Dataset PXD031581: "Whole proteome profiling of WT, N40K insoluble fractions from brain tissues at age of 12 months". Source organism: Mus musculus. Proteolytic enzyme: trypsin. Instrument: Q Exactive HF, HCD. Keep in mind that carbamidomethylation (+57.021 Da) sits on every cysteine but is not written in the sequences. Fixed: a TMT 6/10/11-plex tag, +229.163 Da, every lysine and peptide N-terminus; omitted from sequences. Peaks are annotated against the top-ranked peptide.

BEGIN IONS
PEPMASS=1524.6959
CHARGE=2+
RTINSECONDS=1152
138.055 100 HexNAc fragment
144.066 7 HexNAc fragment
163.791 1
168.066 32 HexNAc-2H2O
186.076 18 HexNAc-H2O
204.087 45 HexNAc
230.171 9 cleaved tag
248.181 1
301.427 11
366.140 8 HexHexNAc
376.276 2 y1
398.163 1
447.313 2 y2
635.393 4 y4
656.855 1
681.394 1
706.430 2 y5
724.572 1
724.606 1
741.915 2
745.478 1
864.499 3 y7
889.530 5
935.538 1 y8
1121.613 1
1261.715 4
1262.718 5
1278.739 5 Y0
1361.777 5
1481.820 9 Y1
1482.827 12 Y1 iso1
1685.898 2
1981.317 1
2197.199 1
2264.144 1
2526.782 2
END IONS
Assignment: NASAASTAK with an N-glycan of about 1769 Da, composition not settled, taking the precursor as the M+1 isotope peak
Confidence: fairly confident